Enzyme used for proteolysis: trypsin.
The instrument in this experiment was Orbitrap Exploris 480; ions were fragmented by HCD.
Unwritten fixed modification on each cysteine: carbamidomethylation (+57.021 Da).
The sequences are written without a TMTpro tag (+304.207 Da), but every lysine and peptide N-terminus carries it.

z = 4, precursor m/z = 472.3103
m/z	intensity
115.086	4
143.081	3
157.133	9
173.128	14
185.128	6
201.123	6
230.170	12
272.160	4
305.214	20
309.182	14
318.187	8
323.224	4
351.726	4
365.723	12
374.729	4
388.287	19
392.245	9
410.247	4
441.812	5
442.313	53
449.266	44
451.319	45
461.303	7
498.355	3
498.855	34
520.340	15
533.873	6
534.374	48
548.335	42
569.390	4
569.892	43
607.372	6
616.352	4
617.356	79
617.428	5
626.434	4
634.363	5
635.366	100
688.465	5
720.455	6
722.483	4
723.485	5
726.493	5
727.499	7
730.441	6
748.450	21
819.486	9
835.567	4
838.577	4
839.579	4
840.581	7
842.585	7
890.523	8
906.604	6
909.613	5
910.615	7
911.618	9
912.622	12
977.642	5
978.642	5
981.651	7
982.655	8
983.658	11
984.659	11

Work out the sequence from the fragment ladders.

Precursor neutral mass is 1885.212 Da (m/z 472.3103, charge state 4+).

b ladder from the N-terminus, baseline proton = 1.007:
b1 392.245: +391.238 = S with the terminal +304.21
b2 449.266: +57.021 = G
b3 548.335: +99.069 = V
b4 635.366: +87.031 = S
b5 748.450: +113.084 = L/I
b6 819.486: +71.036 = A
b7 890.523: +71.037 = A
MH+ minus water minus the last b ion: 977.69 = a gap that this step does not resolve

So far the sequence reads SGVSLAA<977.69>, with masses in place of the unread parts. Read L as L or I.

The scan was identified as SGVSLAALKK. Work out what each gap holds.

977.69 Da is LK[TMTpro]K[TMTpro], whose residues add up to 977.688.
Its calculated mass is 1885.218 Da, and the precursor gives 1885.212.

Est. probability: 99%
Fragment annotation:
- y1 +K, 451.319
- y2++ +K, 442.313
- y3++ +L, 498.855
- y4++ +A, 534.374
- y5++ +A, 569.892
- y6++ +L, 626.434
- b1 +S, 392.245
- b2 +G, 449.266
- b3 +V, 548.335
- b4 +S, 635.366
- b5 +L, 748.450
- b6 +A, 819.486
- b7 +A, 890.523
- b4-H2O, 617.356
- b5-H2O, 730.441
- a3, 520.340
- a4, 607.372
- a5, 720.455
- internal-AA-CO, 115.086
- internal-AA, 143.081
- internal-LA-CO, 157.133
- internal-SL-CO, 173.128
- internal-LA, 185.128
- internal-SL, 201.123
- internal-SLA, 272.160
- internal-ALK, 617.428
- internal-AALK, 688.465
- whole tag, 305.214